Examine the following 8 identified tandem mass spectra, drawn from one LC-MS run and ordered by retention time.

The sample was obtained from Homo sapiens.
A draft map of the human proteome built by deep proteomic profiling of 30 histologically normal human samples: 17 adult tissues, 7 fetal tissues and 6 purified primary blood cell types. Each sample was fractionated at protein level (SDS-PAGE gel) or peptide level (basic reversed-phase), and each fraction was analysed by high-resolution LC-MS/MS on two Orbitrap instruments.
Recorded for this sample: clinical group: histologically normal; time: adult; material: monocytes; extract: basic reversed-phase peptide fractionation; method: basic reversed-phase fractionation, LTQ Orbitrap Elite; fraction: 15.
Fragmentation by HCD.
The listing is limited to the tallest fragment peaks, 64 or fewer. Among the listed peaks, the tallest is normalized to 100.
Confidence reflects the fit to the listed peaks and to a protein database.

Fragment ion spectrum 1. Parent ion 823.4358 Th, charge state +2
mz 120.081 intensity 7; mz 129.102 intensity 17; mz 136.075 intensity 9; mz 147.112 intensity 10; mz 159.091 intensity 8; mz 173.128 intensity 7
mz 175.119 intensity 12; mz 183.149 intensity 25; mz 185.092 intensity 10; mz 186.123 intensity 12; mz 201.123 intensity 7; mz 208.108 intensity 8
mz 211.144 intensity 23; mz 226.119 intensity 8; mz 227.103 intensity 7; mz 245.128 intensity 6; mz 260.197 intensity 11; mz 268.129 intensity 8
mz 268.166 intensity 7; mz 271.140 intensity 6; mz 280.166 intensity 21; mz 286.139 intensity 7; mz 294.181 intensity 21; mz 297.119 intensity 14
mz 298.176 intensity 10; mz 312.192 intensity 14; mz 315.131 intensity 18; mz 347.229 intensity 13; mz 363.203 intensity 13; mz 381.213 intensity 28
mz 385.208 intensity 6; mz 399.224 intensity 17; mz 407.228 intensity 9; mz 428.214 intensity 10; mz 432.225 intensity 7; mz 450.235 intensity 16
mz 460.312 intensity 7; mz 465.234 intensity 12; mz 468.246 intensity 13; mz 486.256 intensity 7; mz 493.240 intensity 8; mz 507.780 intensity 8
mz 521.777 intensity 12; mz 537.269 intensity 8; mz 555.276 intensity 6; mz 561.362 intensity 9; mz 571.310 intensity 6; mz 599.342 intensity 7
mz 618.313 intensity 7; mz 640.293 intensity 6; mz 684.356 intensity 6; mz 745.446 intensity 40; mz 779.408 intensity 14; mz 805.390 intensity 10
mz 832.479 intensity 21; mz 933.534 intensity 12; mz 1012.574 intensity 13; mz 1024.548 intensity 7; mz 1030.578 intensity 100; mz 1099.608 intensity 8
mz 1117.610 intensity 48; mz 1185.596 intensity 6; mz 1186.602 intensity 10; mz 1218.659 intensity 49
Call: [Carbamyl]-SSPLTSPTSPSTLSLK
Confidence: secure, 99%
Lower-ranked matches: -
Labelled peaks:
* 147.112 = y1
* 260.197 = y2
* 347.229 = y3
* 460.312 = y4
* 561.362 = y5
* 745.446 = y7
* 832.479 = y8
* 933.534 = y9
* 1030.578 = y10
* 1117.610 = y11
* 1218.659 = y12
* 315.131 = b3
* 428.214 = b4
* 129.102 = y1-H2O
* 1012.574 = y10-H2O
* 1099.608 = y11-H2O
* 297.119 = b3-H2O
* 173.128 = LS-CO internal
* 183.149 = PL-CO internal
* 185.092 = SP internal
* 201.123 = LS internal
* 211.144 = PL internal
* 268.129 = TSP-H2O internal
* 280.166 = SPL-H2O internal
* 286.139 = TSP internal
* 294.181 = PLT-H2O internal
* 298.176 = SPL internal
* 312.192 = PLT internal
* 399.224 = SPLT internal
* 486.256 = PSTLS internal
* 599.342 = PSTLSL internal

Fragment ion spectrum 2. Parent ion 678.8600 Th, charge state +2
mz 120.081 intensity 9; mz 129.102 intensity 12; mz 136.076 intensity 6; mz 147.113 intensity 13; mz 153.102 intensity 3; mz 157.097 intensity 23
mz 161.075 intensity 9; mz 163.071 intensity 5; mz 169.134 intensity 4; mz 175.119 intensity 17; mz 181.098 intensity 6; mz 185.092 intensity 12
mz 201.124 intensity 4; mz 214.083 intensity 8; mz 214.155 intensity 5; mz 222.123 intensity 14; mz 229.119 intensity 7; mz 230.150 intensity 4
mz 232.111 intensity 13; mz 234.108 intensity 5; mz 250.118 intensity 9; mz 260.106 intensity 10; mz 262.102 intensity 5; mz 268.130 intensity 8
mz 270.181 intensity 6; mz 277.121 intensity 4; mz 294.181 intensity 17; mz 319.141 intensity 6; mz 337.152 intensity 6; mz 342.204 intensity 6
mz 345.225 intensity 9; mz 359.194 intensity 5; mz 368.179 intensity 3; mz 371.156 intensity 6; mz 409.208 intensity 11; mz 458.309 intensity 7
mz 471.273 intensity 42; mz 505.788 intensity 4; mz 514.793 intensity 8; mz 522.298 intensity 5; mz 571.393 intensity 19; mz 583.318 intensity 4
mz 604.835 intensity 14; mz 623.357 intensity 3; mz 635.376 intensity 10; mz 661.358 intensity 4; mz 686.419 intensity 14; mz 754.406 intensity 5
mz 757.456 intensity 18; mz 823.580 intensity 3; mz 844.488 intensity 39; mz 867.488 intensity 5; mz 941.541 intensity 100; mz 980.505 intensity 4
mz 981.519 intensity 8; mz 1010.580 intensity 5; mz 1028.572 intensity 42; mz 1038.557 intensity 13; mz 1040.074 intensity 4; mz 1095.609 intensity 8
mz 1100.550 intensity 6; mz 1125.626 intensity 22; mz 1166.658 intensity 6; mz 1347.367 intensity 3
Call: [Carbamyl]-STPSPSADLLGLR
Confidence: secure, 99%
Lower-ranked matches: -
Labelled peaks:
* 175.119 = y1
* 345.225 = y3
* 458.309 = y4
* 571.393 = y5
* 686.419 = y6
* 757.456 = y7
* 844.488 = y8
* 941.541 = y9
* 471.273 = y9++
* 1028.572 = y10
* 514.793 = y10++
* 1125.626 = y11
* 505.788 = y10-H2O++
* 604.835 = y12-H2O++
* 214.083 = b2-H2O
* 157.097 = PS-CO internal
* 185.092 = PS internal
* 201.124 = DL-CO internal
* 229.119 = DL internal
* 342.204 = DLL internal
* 371.156 = PSAD internal

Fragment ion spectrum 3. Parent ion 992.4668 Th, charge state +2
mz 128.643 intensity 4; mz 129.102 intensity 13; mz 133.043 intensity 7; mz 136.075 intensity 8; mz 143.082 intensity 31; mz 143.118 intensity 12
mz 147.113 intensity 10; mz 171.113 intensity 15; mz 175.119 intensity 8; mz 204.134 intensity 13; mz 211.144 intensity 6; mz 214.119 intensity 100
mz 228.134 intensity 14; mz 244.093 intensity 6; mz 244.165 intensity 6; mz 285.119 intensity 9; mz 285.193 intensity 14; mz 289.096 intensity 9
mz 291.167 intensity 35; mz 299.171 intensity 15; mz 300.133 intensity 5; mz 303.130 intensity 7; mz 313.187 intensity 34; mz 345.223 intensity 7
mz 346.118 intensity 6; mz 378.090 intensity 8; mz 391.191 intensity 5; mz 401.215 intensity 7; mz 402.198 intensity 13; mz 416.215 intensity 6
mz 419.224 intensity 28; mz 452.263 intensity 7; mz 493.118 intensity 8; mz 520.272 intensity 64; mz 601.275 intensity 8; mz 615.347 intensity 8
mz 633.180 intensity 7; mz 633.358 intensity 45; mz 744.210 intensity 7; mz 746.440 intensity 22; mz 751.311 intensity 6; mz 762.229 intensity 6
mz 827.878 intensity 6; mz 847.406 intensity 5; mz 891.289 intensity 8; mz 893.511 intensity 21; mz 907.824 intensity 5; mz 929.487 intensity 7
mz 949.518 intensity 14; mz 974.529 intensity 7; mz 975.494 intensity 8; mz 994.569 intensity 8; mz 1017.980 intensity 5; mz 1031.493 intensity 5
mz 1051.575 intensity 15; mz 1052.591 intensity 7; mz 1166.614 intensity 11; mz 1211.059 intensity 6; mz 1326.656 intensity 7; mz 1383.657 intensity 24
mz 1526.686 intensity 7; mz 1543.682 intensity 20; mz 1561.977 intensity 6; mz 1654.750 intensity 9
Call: [Carbamyl]-VAVQC[Carbamidomethyl]GC[Carbamidomethyl]DGTFLLTQSGK
Confidence: secure, 99%
Lower-ranked matches: -
Labelled peaks:
* 147.113 = y1
* 204.134 = y2
* 291.167 = y3
* 419.224 = y4
* 520.272 = y5
* 633.358 = y6
* 746.440 = y7
* 893.511 = y8
* 1051.575 = y10
* 1166.614 = y11
* 1383.657 = y13
* 1543.682 = y14
* 143.082 = b1
* 214.119 = b2
* 313.187 = b3
* 601.275 = b5
* 129.102 = y1-H2O
* 401.215 = y4-H2O
* 402.198 = y4-NH3
* 615.347 = y6-H2O
* 285.193 = a3
* 143.118 = AV-CO internal
* 171.113 = AV internal
* 228.134 = VQ internal
* 289.096 = QC[Carbamidomethyl] internal
* 299.171 = AVQ internal
* 346.118 = QC[Carbamidomethyl]G internal
* 378.090 = C[Carbamidomethyl]GC[Carbamidomethyl] internal
* 493.118 = C[Carbamidomethyl]GC[Carbamidomethyl]D internal
* 133.043 = Imm-C(cam)

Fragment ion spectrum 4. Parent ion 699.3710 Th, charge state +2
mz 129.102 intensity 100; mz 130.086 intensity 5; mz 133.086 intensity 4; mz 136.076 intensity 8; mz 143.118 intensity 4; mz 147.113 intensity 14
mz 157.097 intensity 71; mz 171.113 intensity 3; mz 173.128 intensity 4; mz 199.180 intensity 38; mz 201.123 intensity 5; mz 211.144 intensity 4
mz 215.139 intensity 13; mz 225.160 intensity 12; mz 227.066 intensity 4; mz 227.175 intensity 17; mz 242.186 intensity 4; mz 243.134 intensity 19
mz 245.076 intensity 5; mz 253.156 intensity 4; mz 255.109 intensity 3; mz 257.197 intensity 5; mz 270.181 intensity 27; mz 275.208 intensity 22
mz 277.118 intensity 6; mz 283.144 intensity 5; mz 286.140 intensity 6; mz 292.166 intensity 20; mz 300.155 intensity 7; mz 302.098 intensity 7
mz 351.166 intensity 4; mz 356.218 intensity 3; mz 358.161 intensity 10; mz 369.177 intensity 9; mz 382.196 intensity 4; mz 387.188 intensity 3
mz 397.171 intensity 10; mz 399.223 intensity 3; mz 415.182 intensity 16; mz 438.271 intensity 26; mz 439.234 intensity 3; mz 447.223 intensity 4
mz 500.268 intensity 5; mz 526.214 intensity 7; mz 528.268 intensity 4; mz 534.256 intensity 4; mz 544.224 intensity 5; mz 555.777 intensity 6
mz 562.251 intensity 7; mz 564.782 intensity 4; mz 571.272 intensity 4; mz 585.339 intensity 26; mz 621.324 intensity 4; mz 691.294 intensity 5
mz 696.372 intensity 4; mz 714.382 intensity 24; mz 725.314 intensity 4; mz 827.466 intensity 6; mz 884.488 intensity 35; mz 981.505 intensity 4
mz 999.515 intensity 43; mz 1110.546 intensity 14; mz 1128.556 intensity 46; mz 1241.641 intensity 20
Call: [Carbamyl]-LLEDGIEFYKK
Confidence: secure, 99%
Lower-ranked matches: -
Labelled peaks:
* 147.113 = y1
* 275.208 = y2
* 438.271 = y3
* 585.339 = y4
* 714.382 = y5
* 827.466 = y6
* 884.488 = y7
* 999.515 = y8
* 1128.556 = y9
* 564.782 = y9++
* 1241.641 = y10
* 621.324 = y10++
* 157.097 = b1
* 270.181 = b2
* 399.223 = b3
* 571.272 = b5
* 130.086 = y1-NH3
* 257.197 = y2-H2O
* 696.372 = y5-H2O
* 981.505 = y8-H2O
* 1110.546 = y9-H2O
* 555.777 = y9-H2O++
* 129.102 = a1
* 242.186 = a2
* 143.118 = GI-CO internal
* 171.113 = GI internal
* 215.139 = LE-CO internal
* 227.066 = ED-H2O internal
* 243.134 = LE internal
* 245.076 = ED internal
* 277.118 = EF internal
* 286.140 = DGI internal
* 292.166 = YK internal
* 300.155 = GIE internal
* 302.098 = EDG internal
* 358.161 = LED internal
* 415.182 = LEDG internal
* 439.234 = FYK internal
* 447.223 = GIEF internal
* 136.076 = Imm-Y

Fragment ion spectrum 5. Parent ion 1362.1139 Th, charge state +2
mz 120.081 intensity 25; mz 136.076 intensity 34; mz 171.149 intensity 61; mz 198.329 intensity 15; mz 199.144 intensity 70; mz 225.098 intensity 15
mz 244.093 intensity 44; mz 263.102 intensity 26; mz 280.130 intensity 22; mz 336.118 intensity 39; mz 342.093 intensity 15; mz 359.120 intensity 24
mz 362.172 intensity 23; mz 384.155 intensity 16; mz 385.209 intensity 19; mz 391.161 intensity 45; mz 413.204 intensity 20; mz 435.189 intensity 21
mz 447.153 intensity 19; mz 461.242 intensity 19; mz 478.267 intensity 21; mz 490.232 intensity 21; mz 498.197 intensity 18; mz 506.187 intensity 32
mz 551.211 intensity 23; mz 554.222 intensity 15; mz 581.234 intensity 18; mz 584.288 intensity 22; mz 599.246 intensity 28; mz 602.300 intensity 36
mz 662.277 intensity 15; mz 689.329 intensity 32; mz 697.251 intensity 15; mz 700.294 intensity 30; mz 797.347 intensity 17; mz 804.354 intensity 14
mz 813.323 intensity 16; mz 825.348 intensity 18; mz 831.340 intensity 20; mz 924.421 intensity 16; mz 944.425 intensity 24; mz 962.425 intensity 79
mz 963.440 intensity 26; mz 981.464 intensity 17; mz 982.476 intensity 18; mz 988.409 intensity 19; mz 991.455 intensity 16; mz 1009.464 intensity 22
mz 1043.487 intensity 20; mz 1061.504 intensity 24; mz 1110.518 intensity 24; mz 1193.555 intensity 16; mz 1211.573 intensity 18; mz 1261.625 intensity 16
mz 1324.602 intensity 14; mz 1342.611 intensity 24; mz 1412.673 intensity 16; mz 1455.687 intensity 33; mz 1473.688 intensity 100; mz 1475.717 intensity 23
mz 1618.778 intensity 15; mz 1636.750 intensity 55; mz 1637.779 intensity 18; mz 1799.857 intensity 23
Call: VVFDQDGYYYPDSLVGTDSHTTMI
Confidence: probable, 90%
Lower-ranked matches: -
Labelled peaks:
* 602.300 = y5
* 689.329 = y6
* 804.354 = y7
* 962.425 = y9
* 1061.504 = y10
* 1261.625 = y12
* 1473.688 = y14
* 1636.750 = y15
* 199.144 = b2
* 461.242 = b4
* 924.421 = b8
* 584.288 = y5-H2O
* 944.425 = y9-H2O
* 1043.487 = y10-H2O
* 1455.687 = y14-H2O
* 171.149 = a2
* 225.098 = SH internal
* 244.093 = DQ internal
* 263.102 = FD internal
* 336.118 = DGY internal
* 359.120 = DQD internal
* 362.172 = VFD internal
* 384.155 = GYY internal
* 391.161 = FDQ internal
* 413.204 = PDSL internal
* 490.232 = VFDQ internal
* 506.187 = FDQD internal
* 120.081 = Imm-F
* 136.076 = Imm-Y

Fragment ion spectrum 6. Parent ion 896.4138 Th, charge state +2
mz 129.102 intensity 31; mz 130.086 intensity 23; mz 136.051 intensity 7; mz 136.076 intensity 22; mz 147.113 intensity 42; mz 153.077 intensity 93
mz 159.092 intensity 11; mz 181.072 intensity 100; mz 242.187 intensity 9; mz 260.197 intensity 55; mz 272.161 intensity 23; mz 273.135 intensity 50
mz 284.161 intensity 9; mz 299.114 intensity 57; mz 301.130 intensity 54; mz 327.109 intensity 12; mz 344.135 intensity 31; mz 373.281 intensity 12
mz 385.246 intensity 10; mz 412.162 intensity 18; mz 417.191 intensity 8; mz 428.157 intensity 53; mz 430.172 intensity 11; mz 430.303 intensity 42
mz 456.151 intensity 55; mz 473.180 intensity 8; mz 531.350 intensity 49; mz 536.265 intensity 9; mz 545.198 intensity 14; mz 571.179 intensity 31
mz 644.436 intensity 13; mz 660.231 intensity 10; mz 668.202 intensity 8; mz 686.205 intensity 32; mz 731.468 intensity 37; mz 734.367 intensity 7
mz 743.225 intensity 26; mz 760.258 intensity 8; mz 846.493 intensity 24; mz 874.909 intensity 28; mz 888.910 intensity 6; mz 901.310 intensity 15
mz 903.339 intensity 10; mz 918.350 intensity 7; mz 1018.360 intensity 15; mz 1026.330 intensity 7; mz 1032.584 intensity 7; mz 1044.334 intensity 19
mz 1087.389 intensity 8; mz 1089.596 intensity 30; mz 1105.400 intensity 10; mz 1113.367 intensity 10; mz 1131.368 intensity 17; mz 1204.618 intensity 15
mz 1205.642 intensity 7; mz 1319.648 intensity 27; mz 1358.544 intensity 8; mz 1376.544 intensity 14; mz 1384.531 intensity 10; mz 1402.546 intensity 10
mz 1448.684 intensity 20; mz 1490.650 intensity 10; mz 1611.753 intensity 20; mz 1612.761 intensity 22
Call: [Carbamyl]-HYEDDGWDSLTGLLK
Confidence: secure, 99%
Lower-ranked matches: -
Labelled peaks:
* 147.113 = y1
* 260.197 = y2
* 373.281 = y3
* 430.303 = y4
* 531.350 = y5
* 644.436 = y6
* 731.468 = y7
* 846.493 = y8
* 1089.596 = y10
* 1204.618 = y11
* 1319.648 = y12
* 1448.684 = y13
* 1611.753 = y14
* 181.072 = b1
* 344.135 = b2
* 473.180 = b3
* 760.258 = b6
* 129.102 = y1-H2O
* 130.086 = y1-NH3
* 242.187 = y2-H2O
* 153.077 = a1
* 272.161 = LTG internal
* 385.246 = LTGL internal
* 136.076 = Imm-Y
* 159.092 = Imm-W
* 1612.761 = y14 iso1

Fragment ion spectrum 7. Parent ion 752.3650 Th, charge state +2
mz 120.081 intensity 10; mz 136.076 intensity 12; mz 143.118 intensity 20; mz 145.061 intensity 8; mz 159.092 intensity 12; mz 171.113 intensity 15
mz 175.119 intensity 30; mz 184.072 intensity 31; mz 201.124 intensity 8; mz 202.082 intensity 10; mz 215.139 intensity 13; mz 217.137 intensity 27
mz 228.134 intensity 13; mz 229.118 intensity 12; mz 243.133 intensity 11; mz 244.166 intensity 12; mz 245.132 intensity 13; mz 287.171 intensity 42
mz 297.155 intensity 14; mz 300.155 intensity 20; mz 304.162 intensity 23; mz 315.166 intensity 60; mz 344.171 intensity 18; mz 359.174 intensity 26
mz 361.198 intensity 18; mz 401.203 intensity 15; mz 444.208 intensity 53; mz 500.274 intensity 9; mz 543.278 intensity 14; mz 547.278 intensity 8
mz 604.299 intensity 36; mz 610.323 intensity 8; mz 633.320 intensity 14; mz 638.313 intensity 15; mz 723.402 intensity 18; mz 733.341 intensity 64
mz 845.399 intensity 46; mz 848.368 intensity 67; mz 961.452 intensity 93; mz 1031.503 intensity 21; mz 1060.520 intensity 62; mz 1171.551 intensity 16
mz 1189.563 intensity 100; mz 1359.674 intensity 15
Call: [Carbamyl]-TGIEVIDEGWWR
Confidence: secure, 99%
Lower-ranked matches: -
Labelled peaks:
* 175.119 = y1
* 361.198 = y2
* 547.278 = y3
* 604.299 = y4
* 733.341 = y5
* 848.368 = y6
* 961.452 = y7
* 1060.520 = y8
* 1189.563 = y9
* 1359.674 = y11
* 145.061 = b1
* 202.082 = b2
* 315.166 = b3
* 444.208 = b4
* 543.278 = b5
* 344.171 = y2-NH3
* 1171.551 = y9-H2O
* 184.072 = b2-H2O
* 297.155 = b3-H2O
* 287.171 = a3
* 143.118 = GI-CO internal
* 171.113 = GI internal
* 201.124 = EV-CO internal
* 215.139 = IE-CO internal
* 229.118 = EV internal
* 243.133 = IE internal
* 300.155 = GIE internal
* 159.092 = Imm-W

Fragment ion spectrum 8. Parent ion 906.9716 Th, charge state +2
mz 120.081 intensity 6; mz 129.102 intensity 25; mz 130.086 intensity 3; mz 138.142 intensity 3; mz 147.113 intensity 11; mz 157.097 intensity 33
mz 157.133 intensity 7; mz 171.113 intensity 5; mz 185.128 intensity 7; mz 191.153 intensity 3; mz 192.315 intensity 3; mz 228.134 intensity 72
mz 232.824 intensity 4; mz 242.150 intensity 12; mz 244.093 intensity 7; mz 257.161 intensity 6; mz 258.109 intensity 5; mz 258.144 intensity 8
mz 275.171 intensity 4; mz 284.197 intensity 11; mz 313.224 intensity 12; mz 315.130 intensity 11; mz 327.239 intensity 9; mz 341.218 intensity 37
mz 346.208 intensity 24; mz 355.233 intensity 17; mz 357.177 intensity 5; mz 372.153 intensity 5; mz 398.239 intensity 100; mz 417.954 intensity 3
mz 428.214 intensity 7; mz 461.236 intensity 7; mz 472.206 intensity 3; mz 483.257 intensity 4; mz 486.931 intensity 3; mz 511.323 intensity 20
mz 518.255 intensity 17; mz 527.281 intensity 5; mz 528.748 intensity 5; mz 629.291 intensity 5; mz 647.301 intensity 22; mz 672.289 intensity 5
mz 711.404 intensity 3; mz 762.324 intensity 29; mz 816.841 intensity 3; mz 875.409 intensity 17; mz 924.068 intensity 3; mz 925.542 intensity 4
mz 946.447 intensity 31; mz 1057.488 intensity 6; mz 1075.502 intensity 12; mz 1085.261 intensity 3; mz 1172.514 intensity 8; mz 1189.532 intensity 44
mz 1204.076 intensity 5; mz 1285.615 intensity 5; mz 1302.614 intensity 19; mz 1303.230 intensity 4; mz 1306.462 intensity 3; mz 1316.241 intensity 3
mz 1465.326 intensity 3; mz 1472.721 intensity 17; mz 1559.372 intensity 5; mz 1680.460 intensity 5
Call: [Carbamyl]-LAIGLINEALDEGDAQK
Confidence: secure, 99%
Lower-ranked matches: -
Labelled peaks:
* 147.113 = y1
* 275.171 = y2
* 346.208 = y3
* 461.236 = y4
* 518.255 = y5
* 647.301 = y6
* 762.324 = y7
* 875.409 = y8
* 946.447 = y9
* 1189.532 = y11
* 1302.614 = y12
* 1472.721 = y14
* 157.097 = b1
* 228.134 = b2
* 341.218 = b3
* 398.239 = b4
* 511.323 = b5
* 130.086 = y1-NH3
* 257.161 = y2-H2O
* 258.144 = y2-NH3
* 629.291 = y6-H2O
* 1057.488 = y10-H2O
* 1172.514 = y11-NH3
* 129.102 = a1
* 313.224 = a3
* 157.133 = AI-CO internal
* 171.113 = IG internal
* 185.128 = AI internal
* 242.150 = AIG internal
* 244.093 = NE internal
* 284.197 = IGL internal
* 315.130 = NEA internal
* 355.233 = AIGL internal
* 357.177 = INE internal
* 372.153 = GDAQ internal
* 428.214 = INEA internal